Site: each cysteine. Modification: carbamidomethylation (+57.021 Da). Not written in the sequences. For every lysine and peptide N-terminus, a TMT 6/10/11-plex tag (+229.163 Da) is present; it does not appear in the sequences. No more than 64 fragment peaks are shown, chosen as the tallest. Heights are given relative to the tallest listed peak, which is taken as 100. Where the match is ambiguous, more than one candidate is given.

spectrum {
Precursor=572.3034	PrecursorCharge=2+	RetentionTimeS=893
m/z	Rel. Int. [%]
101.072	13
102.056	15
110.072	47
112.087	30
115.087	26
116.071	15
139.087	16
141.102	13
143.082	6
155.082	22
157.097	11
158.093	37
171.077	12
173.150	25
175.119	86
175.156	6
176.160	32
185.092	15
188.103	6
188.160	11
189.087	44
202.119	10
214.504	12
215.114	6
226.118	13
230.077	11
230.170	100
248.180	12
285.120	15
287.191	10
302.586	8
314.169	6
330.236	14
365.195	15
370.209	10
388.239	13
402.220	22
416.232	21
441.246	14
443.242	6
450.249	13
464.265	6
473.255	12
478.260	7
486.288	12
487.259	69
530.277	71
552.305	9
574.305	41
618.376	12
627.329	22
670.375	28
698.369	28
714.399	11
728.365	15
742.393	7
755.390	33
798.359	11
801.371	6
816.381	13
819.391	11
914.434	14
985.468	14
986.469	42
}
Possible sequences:
- GETGPQGP[+15.9949]R | toss-up, 40%
- GETGP[+15.9949]QGPR | long shot, 30%
These differ only in where the modification sits.
Identified fragments under the best match:
101.072 Imm-Q
102.056 Imm-E
112.087 Imm-R-17
158.093 y1-17
175.119 y1
230.170 intact tag
287.191 b1
314.169 y6^2
388.239 a2
416.232 b2
473.255 y4
574.305 b4
627.329 y6
728.365 y7

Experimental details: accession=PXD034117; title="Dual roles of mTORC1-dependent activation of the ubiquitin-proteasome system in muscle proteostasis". The biological material was derived from Mus musculus. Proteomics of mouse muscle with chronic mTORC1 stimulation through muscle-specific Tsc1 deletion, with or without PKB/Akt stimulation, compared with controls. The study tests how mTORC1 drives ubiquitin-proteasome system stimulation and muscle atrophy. The sample: material: skeletal muscle. Digestion enzyme: trypsin. Acquisition instrument: Q Exactive HF.